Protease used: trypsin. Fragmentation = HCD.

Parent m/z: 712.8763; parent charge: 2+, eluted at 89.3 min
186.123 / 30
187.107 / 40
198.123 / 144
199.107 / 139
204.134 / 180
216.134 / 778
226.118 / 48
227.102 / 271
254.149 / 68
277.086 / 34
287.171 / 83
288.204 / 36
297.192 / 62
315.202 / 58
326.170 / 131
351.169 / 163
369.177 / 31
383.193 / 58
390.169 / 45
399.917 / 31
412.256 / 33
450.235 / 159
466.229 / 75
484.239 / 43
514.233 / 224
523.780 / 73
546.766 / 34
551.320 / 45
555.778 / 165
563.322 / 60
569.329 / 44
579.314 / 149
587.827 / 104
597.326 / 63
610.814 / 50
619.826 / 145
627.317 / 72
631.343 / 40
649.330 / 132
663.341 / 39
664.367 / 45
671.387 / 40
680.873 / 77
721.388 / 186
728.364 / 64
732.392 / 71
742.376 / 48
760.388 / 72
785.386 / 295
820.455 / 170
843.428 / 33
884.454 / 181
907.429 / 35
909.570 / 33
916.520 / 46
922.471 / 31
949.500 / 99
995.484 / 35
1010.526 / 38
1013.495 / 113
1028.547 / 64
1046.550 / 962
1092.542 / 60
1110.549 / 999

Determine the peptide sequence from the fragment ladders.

The uncharged mass of the precursor at m/z 712.8763 (2+) is 1423.738 Da.

Here is the y series, read from the C-terminus and starting from water plus a proton (19.018):
y2 204.134: +185.116 = a gap (could be G + K, in either order)
y3 351.169: +147.035 = M(+15.99)
y4 514.233: +163.064 = Y
y5 627.317: +113.084 = L/I
y6 728.364: +101.047 = T
y7 785.386: +57.022 = G
y8 884.454: +99.068 = V
y9 1013.495: +129.041 = E
y10 1110.549: +97.054 = P
From the last y ion up to MH+: 314.20 = a stretch of undetermined residues

The b-ion series, read from the N-terminus, with a start of 1.007 (one proton):
b2 187.107: +186.100 = a gap (could be S + V, in either order)
b3 315.202: +128.095 = K
b4 412.256: +97.054 = P

Together the steps give <gap 186.100>KPEVGTLYM(+15.99)<gap 185.116>, with each open stretch written as its mass. Each L may be isoleucine.

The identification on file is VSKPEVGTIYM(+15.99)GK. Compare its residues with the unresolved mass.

186.100: VS, 186.100 by calculation
185.116: GK, 185.116 by calculation
Total: 1423.738 Da calculated, 1423.738 Da from the precursor.

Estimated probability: 0.99
Annotated peaks:
y(10): 1110.549
y(10)-CH4SO: 1046.550
y(7): 785.386
y(4): 514.233
y(7)-CH4SO: 721.388
y(8): 884.454
y(2): 204.134
y(8)-CH4SO: 820.455
y(10)++: 555.778
y(3): 351.169
y(4)-CH4SO: 450.235
y(11)++: 619.826
int. PEV: 326.170
y(9): 1013.495
y(11)-CH4SO++: 587.827
y(9)-CH4SO: 949.500
y(3)-CH4SO: 287.171
parent-CH4SO++: 680.873
y(10)-CH4SO++: 523.780
y(5): 627.317
y(6): 728.364
int. PEVGTI: 597.326
b(3)-H2O: 297.192
y(5)-CH4SO: 563.322
y(10)-H2O: 1092.542
int. PEVG: 383.193
b(3): 315.202
y(11)-H2O++: 610.814
y(6)-CH4SO: 664.367
int. PEVGT: 484.239
b(2): 187.107
y(12)-CH4SO++: 631.343
y(12)++: 663.341
y(9)-H2O: 995.484
b(4): 412.256
y(2)-H2O: 186.123